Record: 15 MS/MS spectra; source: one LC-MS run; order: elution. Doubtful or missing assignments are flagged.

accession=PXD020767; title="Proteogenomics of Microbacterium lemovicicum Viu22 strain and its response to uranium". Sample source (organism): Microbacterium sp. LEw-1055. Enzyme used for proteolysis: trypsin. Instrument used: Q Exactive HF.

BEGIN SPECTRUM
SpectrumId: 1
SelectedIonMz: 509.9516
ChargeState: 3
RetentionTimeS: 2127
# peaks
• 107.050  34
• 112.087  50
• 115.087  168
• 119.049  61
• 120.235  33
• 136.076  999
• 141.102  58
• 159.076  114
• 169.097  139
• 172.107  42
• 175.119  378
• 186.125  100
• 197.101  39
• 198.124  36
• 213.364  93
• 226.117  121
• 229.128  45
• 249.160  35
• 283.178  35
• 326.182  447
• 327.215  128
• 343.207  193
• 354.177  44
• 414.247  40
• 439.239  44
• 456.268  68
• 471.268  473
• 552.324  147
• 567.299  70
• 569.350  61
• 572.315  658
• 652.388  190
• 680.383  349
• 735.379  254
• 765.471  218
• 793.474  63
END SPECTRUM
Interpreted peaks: 175.119 = y1, 343.207 = y3, 172.107 = y3^2, 414.247 = y4, 471.268 = y5, 572.315 = y6, 735.379 = y7, 327.215 = b3, 552.324 = b5, 680.383 = b6, 793.474 = b7, 229.128 = y2-NH3, 326.182 = y3-NH3, 652.388 = a6, 765.471 = a7, 141.102 = internal AP-CO, 159.076 = internal TG, 169.097 = internal AP, 198.124 = internal PQ-CO, 226.117 = internal PQ, 354.177 = internal PQQ, 439.239 = internal GRPQ, 112.087 = imm R-NH3, 136.076 = imm Y
Assignment: IGRPQQLYTGAPAR, probability 0.99
Calculated mass: 1526.8318 Da
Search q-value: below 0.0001

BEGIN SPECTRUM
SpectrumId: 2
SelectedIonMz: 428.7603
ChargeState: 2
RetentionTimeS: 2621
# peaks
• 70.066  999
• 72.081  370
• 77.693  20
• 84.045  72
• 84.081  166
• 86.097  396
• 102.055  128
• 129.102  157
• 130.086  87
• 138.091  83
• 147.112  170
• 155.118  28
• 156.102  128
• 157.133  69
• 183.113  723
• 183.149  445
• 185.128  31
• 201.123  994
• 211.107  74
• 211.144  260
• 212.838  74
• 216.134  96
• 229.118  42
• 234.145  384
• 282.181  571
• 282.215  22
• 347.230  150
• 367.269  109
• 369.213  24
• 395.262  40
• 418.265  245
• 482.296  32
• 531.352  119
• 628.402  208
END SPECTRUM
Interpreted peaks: 147.112 = y1, 234.145 = y2, 347.230 = y3, 418.265 = y4, 531.352 = y5, 628.402 = y6, 229.118 = b2, 129.102 = y1-H2O, 130.086 = y1-NH3, 216.134 = y2-H2O, 211.107 = b2-H2O, 102.055 = a1, 201.123 = a2, 157.133 = internal LA-CO, 183.149 = internal PL-CO, 185.128 = internal LA, 211.144 = internal PL, 282.181 = internal PLA, 395.262 = internal PLAI, 482.296 = internal PLAIS, 70.066 = imm P, 72.081 = imm V, 84.045 = imm E-H2O, 84.081 = imm K-NH3, 86.097 = imm L/I
Assignment: EVPLAISK, probability 0.99
Calculated mass: 855.5066 Da
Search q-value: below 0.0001

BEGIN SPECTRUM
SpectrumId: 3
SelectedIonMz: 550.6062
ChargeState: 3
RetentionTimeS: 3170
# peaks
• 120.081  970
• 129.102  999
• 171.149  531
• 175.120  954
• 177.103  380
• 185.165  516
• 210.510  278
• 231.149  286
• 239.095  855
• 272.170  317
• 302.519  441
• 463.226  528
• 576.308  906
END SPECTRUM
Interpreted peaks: 175.120 = y1, 463.226 = y4, 576.308 = y5, 177.103 = a2, 120.081 = imm F
Assignment: GFAQHGYDVVISNSR, probability 0.60

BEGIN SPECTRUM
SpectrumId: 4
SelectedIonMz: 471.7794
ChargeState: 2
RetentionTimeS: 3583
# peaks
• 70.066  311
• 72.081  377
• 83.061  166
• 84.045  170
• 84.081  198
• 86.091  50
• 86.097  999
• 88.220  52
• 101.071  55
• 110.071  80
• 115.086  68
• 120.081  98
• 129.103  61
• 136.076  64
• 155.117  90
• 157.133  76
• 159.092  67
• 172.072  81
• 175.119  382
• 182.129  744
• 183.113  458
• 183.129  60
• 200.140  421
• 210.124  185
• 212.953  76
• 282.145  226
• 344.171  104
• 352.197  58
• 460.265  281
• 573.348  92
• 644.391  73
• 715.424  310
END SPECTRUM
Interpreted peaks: 175.119 = y1, 460.265 = y3, 573.348 = y4, 644.391 = y5, 715.424 = y6, 344.171 = y2-NH3, 210.124 = b2-H2O, 282.145 = b3-NH3, 352.197 = b4-H2O, 101.071 = a1, 200.140 = a2, 72.081 = imm V, 84.045 = imm Q-NH3, 86.097 = imm L/I, 159.092 = imm W
Assignment: QVAAIVWR, probability 0.99
Calculated mass: 941.5447 Da
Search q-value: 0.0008

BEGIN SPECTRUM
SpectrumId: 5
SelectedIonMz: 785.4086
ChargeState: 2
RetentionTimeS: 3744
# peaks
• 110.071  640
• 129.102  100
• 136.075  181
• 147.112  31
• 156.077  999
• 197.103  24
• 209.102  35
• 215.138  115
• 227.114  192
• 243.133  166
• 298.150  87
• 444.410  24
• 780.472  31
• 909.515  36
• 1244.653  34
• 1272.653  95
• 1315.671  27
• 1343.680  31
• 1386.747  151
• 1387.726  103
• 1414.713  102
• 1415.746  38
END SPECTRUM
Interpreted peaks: 156.077 = y1, 227.114 = y2, 298.150 = y3, 780.472 = b8, 909.515 = b9, 1272.653 = b12, 1343.680 = b13, 1414.713 = b14, 209.102 = y2-H2O, 197.103 = b2-NH3, 1244.653 = a12, 215.138 = internal IE-CO, 243.133 = internal IE, 110.071 = imm H, 136.075 = imm Y
Assignment: GRVPASVIEAYEAAH, probability 0.90
Calculated mass: 1568.7947 Da
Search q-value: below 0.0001

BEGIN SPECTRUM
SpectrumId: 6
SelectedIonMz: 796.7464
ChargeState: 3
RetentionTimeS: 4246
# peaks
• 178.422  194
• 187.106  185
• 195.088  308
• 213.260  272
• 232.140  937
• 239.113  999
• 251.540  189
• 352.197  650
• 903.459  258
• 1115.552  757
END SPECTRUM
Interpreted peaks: 232.140 = y2, 903.459 = y8, 1115.552 = y10, 239.113 = b2, 352.197 = b3
Assignment: THLVHDKLDLTPDGTIWVDGR, probability 0.90
Calculated mass: 2387.2234 Da
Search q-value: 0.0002

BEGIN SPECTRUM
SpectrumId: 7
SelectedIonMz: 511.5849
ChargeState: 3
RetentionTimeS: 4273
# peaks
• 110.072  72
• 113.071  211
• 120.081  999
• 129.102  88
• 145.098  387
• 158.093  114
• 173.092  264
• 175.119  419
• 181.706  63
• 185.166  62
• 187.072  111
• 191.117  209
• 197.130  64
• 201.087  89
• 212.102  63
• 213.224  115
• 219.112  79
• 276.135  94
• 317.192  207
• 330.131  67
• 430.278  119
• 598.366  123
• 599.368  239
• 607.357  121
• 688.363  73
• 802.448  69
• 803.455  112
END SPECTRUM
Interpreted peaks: 175.119 = y1, 317.192 = y3, 430.278 = y4, 688.363 = y6, 158.093 = y1-NH3, 330.131 = internal EAE
Assignment: GMTQAVGEAEEIAAR, probability 0.90
Calculated mass: 1531.7301 Da
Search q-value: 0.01

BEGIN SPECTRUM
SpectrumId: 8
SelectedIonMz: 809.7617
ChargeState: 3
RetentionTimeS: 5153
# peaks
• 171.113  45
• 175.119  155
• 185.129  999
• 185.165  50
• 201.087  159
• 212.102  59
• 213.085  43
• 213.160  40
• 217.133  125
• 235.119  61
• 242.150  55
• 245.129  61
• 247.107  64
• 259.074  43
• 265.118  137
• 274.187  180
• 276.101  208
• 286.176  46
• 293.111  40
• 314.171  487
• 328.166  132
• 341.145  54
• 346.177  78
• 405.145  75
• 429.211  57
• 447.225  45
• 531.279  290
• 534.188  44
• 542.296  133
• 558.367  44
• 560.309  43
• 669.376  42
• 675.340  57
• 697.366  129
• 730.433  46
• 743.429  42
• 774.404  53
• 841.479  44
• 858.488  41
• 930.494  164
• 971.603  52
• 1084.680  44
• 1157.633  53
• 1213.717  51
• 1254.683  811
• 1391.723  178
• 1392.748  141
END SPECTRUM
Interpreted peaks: 175.119 = y1, 274.187 = y2, 675.340 = y6, 774.404 = y7, 930.494 = y9, 1157.633 = y11, 1254.683 = y12, 1391.723 = y13, 185.129 = b2, 314.171 = b3, 286.176 = a3, 171.113 = internal LG, 201.087 = internal AE, 212.102 = internal PN, 217.133 = internal PF-CO, 235.119 = internal HP, 245.129 = internal PF, 265.118 = internal EY-CO, 293.111 = internal EY, 328.166 = internal PFT-H2O, 346.177 = internal PFT, 447.225 = internal PFTT, 560.309 = internal PFTTL, 697.366 = internal PFTTLH
Assignment: IAEYPFTTLHPNLGVVQSGEVR, probability 0.90
Calculated mass: 2426.2594 Da
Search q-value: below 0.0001

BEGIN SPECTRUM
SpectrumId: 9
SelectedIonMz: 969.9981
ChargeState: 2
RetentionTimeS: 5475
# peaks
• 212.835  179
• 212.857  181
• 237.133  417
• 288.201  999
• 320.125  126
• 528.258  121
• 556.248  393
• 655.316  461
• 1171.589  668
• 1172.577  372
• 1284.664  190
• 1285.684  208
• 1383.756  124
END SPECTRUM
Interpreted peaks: 288.201 = y2, 1171.589 = y10, 1284.664 = y11, 1383.756 = y12, 320.125 = b3, 556.248 = b5, 655.316 = b6, 237.133 = internal VH
Assignment: GFDVHVLPQDVTIDDIR, probability 0.90
Calculated mass: 1937.9847 Da
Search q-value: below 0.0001

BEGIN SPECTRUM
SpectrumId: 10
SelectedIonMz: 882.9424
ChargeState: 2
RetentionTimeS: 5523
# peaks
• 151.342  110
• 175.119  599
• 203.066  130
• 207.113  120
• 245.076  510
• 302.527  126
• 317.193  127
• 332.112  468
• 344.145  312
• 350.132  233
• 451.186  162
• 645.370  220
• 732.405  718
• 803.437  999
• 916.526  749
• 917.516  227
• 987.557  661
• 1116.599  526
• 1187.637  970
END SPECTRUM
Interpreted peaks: 175.119 = y1, 317.193 = y3, 645.370 = y7, 732.405 = y8, 803.437 = y9, 916.526 = y10, 987.557 = y11, 1116.599 = y12, 1187.637 = y13, 350.132 = b3, 207.113 = a2, 203.066 = internal SD, 245.076 = internal DE, 344.145 = internal DEV
Assignment: FSDEVAEALASGAVTAAR, probability 0.99
Calculated mass: 1763.8690 Da
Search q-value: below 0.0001

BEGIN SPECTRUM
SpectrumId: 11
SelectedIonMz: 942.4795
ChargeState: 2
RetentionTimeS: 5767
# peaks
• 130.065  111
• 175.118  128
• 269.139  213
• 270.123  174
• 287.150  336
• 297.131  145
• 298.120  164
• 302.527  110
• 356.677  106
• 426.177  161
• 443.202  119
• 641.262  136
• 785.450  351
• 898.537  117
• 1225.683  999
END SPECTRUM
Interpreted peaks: 175.118 = y1, 785.450 = y7, 898.537 = y8, 1225.683 = y11, 443.202 = b3, 297.131 = b2-H2O, 298.120 = b2-NH3, 426.177 = b3-NH3, 641.262 = b5-H2O, 287.150 = a2
Assignment: QWQTDPTELPAEIISR, probability 0.90
Calculated mass: 1882.9425 Da
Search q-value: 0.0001

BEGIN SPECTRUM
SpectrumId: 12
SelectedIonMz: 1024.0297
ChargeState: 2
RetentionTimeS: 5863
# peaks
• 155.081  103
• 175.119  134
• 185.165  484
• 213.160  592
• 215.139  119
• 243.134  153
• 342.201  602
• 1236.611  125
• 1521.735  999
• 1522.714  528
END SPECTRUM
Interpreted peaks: 175.119 = y1, 1236.611 = y10, 1521.735 = y13, 213.160 = b2, 342.201 = b3, 185.165 = a2, 155.081 = internal PG, 215.139 = internal TL, 243.134 = internal IE
Assignment: VIEIAPGMVQTEEFTLNR, probability 0.90
Calculated mass: 2046.0456 Da
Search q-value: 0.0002

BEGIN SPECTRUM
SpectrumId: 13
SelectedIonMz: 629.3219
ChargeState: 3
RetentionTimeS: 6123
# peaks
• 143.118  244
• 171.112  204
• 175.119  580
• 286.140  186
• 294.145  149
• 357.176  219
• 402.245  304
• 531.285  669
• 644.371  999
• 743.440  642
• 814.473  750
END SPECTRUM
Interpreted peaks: 175.119 = y1, 402.245 = y3, 531.285 = y4, 644.371 = y5, 743.440 = y6, 814.473 = y7, 143.118 = internal GL-CO, 171.112 = internal GL, 286.140 = internal DGL, 357.176 = internal LEN
Assignment: ETVDGLADGDVAVLENLR, probability 0.90
Calculated mass: 1884.9429 Da
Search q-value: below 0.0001

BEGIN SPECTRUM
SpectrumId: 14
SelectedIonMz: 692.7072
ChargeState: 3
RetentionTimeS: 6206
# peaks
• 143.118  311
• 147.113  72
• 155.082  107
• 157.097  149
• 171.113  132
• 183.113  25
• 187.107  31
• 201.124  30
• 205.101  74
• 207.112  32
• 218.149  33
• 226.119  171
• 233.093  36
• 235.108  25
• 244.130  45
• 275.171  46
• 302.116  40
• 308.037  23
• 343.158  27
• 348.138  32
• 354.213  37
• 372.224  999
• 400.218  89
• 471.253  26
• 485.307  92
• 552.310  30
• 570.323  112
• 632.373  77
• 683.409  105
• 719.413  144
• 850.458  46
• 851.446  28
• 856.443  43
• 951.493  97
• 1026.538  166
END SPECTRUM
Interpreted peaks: 147.113 = y1, 218.149 = y2, 275.171 = y3, 372.224 = y4, 485.307 = y5, 632.373 = y6, 719.413 = y7, 850.458 = y8, 951.493 = y9, 171.113 = b2, 343.158 = b4, 471.253 = b5, 570.323 = b6, 683.409 = b7, 1026.538 = b10, 201.124 = y2-NH3, 354.213 = y4-H2O, 552.310 = b6-H2O, 143.118 = a2, 155.082 = internal PG, 157.097 = internal VG, 205.101 = internal TM-CO, 207.112 = internal SF-CO, 226.119 = internal PGA, 233.093 = internal TM, 235.108 = internal SF, 244.130 = internal DK, 400.218 = internal VGDK
Assignment: AVGDKVILDDVTMSFLPGAK, probability 0.99
Calculated mass: 2075.0973 Da
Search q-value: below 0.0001

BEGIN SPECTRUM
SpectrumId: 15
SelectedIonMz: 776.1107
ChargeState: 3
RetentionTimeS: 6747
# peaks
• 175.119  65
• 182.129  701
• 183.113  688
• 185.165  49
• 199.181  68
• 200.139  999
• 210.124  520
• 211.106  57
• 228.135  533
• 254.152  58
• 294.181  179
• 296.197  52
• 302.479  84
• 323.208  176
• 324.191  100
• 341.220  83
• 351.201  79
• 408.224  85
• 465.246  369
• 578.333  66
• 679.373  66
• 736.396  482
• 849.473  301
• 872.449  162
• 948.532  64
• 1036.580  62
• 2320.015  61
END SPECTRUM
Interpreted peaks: 294.181 = y2, 351.201 = y3, 408.224 = y4, 465.246 = y5, 578.333 = y6, 679.373 = y7, 736.396 = y8, 849.473 = y9, 228.135 = b2, 341.220 = b3, 210.124 = b2-H2O, 211.106 = b2-NH3, 323.208 = b3-H2O, 324.191 = b3-NH3, 200.139 = a2
Assignment: QVILDEVRVPASAVLGTLGGGFK, probability 0.90
Calculated mass: 2325.3056 Da
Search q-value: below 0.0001